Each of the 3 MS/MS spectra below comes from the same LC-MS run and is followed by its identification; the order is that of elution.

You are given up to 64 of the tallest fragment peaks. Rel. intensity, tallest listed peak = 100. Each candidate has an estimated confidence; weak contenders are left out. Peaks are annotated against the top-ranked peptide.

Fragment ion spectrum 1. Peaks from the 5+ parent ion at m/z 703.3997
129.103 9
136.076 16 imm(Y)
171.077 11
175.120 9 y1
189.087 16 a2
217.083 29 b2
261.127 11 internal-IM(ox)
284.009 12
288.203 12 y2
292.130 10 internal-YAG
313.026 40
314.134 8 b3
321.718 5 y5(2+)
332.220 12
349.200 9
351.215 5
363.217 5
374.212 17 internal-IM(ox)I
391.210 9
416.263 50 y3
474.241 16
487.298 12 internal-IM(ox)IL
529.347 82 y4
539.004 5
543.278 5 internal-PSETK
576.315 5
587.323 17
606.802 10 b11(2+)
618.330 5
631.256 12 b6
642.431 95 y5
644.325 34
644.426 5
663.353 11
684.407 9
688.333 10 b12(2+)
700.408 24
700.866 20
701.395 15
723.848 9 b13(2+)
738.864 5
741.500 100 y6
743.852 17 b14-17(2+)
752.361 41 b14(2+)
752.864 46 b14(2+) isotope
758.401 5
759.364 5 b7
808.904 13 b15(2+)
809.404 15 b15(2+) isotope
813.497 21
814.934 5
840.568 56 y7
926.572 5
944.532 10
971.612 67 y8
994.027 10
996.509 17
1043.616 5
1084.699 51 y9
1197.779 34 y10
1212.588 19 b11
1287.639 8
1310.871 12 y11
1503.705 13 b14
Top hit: TDPSETKPWAVYAGLLGGVIM(ox)ILIMVVILQLR
Reliability: confident, 99%

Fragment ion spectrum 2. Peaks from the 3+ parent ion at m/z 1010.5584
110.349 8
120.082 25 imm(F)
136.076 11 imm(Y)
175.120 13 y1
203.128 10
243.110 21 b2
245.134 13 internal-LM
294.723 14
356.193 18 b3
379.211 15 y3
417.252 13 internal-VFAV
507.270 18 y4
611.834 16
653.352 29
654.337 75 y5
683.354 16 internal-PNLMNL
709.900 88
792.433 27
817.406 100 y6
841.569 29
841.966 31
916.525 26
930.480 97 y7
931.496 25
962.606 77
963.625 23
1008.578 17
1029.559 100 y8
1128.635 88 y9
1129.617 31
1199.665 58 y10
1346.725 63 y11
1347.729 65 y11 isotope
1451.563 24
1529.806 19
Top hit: QNLPNLMNLIATIFVFAVVIYFQGFR as its M+1 isotope
Reliability: probable, 90%

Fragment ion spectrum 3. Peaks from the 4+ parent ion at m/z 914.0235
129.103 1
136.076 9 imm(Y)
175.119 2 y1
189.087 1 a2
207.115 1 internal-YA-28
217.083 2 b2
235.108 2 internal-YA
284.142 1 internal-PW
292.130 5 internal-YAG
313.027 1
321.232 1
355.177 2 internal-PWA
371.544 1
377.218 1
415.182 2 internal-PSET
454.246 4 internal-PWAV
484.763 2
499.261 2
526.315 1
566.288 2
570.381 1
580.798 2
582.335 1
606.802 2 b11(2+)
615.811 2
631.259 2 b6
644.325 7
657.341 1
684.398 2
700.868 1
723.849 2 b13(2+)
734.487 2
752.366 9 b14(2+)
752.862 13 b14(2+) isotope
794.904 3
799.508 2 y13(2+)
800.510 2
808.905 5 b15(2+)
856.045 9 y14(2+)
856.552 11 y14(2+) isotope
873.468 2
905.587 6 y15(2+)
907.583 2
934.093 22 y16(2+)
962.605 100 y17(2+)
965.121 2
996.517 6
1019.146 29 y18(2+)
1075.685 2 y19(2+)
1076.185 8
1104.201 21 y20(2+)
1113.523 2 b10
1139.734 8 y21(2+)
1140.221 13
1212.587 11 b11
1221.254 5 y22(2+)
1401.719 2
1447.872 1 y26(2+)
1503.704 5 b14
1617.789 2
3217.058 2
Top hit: TDPSETKPWAVYAGLLGGVIMILIMVVILQLRR
Reliability: probable, 90%

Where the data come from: Source species: Homo sapiens. The protease used was trypsin. How were the ions fragmented? By HCD.